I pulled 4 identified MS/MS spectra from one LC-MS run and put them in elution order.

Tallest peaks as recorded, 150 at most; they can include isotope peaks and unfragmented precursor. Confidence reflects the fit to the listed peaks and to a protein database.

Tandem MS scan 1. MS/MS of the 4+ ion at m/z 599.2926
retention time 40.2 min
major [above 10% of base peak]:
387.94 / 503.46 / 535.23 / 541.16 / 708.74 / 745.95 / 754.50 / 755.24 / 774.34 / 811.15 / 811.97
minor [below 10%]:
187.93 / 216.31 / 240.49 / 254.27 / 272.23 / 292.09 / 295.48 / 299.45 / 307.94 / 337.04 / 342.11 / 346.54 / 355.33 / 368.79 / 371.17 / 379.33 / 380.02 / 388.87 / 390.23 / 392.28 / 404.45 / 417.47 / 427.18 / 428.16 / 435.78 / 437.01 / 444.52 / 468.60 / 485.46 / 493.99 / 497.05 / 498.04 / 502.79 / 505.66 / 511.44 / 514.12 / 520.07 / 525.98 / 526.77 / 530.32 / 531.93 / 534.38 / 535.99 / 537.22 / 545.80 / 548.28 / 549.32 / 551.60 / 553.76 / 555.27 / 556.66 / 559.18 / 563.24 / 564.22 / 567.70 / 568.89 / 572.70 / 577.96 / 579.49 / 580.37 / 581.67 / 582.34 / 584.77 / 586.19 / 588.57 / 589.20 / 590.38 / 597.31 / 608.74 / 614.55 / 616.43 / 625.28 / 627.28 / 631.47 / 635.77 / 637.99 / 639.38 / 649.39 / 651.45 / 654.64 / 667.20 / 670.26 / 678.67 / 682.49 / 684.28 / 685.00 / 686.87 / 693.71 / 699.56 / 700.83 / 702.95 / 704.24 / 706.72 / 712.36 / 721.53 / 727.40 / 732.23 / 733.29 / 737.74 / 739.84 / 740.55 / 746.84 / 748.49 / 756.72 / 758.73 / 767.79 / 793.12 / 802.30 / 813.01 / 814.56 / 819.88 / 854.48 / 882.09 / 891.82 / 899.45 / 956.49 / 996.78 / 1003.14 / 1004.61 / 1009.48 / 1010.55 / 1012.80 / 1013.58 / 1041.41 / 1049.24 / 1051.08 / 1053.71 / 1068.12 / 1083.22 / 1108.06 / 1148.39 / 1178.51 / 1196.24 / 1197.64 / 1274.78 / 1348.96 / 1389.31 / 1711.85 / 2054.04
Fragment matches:
272.23 → y2
387.94 → y6++
485.46 → y4
541.16 → b17+++
614.55 → y5
754.50 → b16++
774.34 → y6
811.15 → b17++
891.82 → y16++
1012.80 → b20++
Possible sequences:
* SKPAATGGNDQPAPNTIC(+57.02)ENVPR, 99%
Formula: C98H160N32O36S | Error: +0.8 ppm | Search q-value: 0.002 | Precursor neutral mass: 2393.141 Da

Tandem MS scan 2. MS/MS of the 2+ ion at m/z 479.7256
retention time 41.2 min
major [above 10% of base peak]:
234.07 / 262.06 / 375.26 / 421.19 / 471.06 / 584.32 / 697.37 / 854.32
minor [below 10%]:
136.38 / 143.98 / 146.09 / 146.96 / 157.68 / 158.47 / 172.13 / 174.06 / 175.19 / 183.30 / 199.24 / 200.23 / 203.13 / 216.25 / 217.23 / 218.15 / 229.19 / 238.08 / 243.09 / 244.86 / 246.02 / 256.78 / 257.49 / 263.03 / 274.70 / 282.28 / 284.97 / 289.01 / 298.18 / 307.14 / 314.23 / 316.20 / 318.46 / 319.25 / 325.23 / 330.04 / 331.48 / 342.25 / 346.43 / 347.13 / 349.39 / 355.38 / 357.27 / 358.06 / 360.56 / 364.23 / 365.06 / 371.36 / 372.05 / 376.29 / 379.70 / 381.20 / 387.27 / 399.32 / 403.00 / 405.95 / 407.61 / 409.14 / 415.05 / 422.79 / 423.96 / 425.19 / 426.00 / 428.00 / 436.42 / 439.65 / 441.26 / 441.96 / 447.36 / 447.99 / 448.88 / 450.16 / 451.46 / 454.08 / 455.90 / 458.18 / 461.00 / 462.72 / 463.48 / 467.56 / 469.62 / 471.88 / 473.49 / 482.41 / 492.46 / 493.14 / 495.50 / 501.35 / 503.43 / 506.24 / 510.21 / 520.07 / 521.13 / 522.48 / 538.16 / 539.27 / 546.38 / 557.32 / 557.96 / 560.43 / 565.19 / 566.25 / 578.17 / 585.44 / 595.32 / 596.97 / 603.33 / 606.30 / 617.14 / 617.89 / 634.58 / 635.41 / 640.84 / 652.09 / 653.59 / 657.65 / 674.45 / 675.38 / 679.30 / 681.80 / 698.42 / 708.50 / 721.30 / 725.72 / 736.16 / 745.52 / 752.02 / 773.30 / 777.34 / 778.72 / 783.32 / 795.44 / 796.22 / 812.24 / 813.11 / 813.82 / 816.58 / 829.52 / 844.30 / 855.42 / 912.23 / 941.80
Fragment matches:
234.07 → a2
262.06 → b2
357.27 → b3-H2O
364.23 → y3
365.06 → y3 isotope
375.26 → b3
376.29 → b3 isotope
421.19 → y4
422.79 → y7++
471.06 → prec-H2O++
538.16 → b4
539.27 → b4 isotope
584.32 → y5
585.44 → y5 isotope
697.37 → y6
698.42 → y6 isotope
Possible sequences:
* NFIYGGC(+57.02)K, 99%
Formula: C43H63N11O12S | Error: -1.2 ppm | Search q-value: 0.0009 | Precursor neutral mass: 957.437 Da

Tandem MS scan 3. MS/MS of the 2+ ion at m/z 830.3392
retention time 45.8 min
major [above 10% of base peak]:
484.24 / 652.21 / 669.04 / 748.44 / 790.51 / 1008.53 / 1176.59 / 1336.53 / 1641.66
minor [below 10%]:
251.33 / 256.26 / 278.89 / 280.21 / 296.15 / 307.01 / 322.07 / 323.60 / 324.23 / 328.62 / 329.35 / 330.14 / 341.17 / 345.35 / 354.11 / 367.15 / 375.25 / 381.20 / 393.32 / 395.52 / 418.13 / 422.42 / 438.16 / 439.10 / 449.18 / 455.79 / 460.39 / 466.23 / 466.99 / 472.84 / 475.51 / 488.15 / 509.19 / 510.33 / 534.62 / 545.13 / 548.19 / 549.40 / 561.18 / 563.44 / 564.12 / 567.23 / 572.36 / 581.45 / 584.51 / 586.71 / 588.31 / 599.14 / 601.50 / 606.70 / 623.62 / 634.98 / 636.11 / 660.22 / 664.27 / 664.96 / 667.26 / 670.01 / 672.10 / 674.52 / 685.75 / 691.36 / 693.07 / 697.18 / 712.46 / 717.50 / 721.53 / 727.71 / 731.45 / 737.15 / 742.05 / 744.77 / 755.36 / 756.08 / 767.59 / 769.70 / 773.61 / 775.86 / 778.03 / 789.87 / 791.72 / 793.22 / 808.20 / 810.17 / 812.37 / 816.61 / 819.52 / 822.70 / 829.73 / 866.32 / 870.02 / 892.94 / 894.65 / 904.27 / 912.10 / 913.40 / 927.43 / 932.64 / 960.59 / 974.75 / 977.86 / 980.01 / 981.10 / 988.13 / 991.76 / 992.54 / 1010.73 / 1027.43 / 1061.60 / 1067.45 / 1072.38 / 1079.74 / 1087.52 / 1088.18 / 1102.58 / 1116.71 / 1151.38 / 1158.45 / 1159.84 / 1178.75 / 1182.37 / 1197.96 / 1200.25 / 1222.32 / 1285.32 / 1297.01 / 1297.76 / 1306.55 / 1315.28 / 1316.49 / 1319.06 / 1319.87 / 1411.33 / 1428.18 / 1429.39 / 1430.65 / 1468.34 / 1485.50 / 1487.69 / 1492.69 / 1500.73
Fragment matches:
296.15 → a2
324.23 → b2
345.35 → y3
460.39 → y4
484.24 → b3
588.31 → y5
652.21 → b5
669.04 → y11++
748.44 → y6
1008.53 → y8
1072.38 → b8
1079.74 → y9
1176.59 → y10
1200.25 → b9
1315.28 → b10
1336.53 → y11
1485.50 → b12
Possible sequences:
* C(+57.02)YC(+57.02)PAPYC(+57.02)QDIGR, 99%
Formula: C69H102N20O22S3 | Error: -0.1 ppm | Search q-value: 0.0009 | Precursor neutral mass: 1658.664 Da

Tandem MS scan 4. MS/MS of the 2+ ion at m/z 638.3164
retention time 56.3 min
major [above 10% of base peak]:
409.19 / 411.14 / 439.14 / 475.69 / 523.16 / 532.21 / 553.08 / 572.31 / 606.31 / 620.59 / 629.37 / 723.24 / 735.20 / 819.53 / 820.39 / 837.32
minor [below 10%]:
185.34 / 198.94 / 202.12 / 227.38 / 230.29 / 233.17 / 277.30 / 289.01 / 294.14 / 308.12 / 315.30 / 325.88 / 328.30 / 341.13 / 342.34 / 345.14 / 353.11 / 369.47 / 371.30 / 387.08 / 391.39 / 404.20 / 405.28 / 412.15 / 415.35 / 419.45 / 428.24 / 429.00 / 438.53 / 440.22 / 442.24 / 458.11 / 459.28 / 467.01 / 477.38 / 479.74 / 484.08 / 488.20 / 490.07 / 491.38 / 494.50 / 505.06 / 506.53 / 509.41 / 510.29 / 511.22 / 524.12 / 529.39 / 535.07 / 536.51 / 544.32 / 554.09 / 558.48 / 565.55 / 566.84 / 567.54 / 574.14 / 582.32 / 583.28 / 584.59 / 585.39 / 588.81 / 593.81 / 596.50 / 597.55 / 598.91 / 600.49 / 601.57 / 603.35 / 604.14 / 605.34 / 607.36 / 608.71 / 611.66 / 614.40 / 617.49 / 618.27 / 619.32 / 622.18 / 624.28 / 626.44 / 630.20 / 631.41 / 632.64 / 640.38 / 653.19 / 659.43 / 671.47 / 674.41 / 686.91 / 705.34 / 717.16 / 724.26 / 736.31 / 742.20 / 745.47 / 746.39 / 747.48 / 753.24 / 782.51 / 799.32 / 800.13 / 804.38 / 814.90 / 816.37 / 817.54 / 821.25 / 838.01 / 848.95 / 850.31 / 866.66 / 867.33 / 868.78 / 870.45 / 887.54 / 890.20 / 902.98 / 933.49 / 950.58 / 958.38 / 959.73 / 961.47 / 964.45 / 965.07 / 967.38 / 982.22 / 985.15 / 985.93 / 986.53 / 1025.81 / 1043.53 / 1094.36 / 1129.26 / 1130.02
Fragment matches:
294.14 → y2
308.12 → b3-H2O
325.88 → b3
409.19 → y3
411.14 → a4
439.14 → b4
440.22 → b4 isotope
475.69 → y8++
505.06 → y4-H2O
523.16 → y4
524.12 → y4 isotope
532.21 → y9++
553.08 → b5
554.09 → b5 isotope
618.27 → y5-H2O
619.32 → y5-NH3
629.37 → prec-H2O++
705.34 → y6-H2O
723.24 → y6
724.26 → y6 isotope
735.20 → b7-H2O
736.31 → b7-H2O isotope
753.24 → b7
820.39 → y7-NH3
821.25 → y7-NH3 isotope
837.32 → y7
933.49 → y8-NH3
964.45 → b9-H2O
982.22 → b9
1129.26 → b10
Possible sequences:
* (-17.03)-QTLINSINDM(+15.99)K, 99%
Formula: C53H90N14O20S | Error: +0.5 ppm | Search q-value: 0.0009 | Precursor neutral mass: 1274.618 Da

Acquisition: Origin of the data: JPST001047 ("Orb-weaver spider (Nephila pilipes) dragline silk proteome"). The origin of the sample is Nephila pilipes. Sample conditions: material: dragline silk. Proteins were digested with trypsin. Instrument of acquisition: LTQ Orbitrap. Fragment masses are of low resolution, good to about 0.5 m/z.